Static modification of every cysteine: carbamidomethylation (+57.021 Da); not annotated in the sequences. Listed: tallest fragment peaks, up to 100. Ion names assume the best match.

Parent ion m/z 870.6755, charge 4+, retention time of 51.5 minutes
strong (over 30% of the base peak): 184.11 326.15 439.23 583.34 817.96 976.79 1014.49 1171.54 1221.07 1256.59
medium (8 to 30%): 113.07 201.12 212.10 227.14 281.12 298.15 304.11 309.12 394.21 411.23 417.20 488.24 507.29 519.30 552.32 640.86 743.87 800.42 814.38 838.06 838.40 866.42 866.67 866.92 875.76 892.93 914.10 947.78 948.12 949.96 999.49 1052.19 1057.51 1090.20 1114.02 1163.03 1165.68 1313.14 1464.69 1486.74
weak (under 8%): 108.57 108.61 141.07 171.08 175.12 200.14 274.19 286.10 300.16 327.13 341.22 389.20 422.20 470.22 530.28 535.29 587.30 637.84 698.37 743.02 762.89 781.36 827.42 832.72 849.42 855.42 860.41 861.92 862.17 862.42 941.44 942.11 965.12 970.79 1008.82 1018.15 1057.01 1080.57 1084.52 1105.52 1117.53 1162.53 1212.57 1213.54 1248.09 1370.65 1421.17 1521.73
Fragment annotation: 175.12 y1; 274.19 y2; 519.30 y10^2; 1165.68 y11; 583.34 y11^2; 640.86 y12^2; 698.37 y13^2; 762.89 y14^2; 827.42 y15^2; 892.93 y16^2; 949.96 y17^2; 999.49 y18^2; 1057.01 y19^2; 1114.02 y20^2; 743.02 y20^3; 1171.54 y21^2; 781.36 y21^3; 1221.07 y22^2; 814.38 y22^3; 1256.59 y23^2; 838.06 y23^3; 1313.14 y24^2; 875.76 y24^3; 1370.65 y25^2; 914.10 y25^3; 1421.17 y26^2; 947.78 y26^3; 1464.69 y27^2; 976.79 y27^3; 1014.49 y28^3; 1052.19 y29^3; 1090.20 y30^3; 141.07 b1; 212.10 b2; 326.15 b3; 439.23 b4; 552.32 b5; 855.42 b8; 941.44 y17-17^2; 1105.52 y20-17^2; 1162.53 y21-18^2; 1163.03 y21-17^2; 1212.57 y22-17^2; 1248.09 y23-17^2; 309.12 b3-17; 422.20 b4-17; 535.29 b5-17; 838.40 b8-17; 1213.54 b22-17^2; 113.07 a1; 184.11 a2; 298.15 a3; 411.23 a4; 866.42 precursor-17^4; 201.12 internal-IS; 286.10 internal-STD-18; 300.16 internal-DIA; 304.11 internal-STD; 341.22 internal-NLI; 417.20 internal-ISTD; 866.67 precursor-17^4 isotope; 866.92 precursor-17^4 2nd isotope; 948.12 y26^3 isotope; 1057.51 y19^2 isotope
Best candidate: [+26.0157]-NANLISTDIAVDNDVNMEEDDKPGPSRPATVR (prob. 75%)
Neutral mass: 3478.673 Da

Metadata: The sample was obtained from Caenorhabditis elegans. Conditions of this sample: treatment: BS3 cross-linking; dose: 0.5 mM BS3; extract: in-gel trypsin digest of cross-linked bands. Proteolysis was carried out with trypsin. The spectra were recorded on Orbitrap Ascend.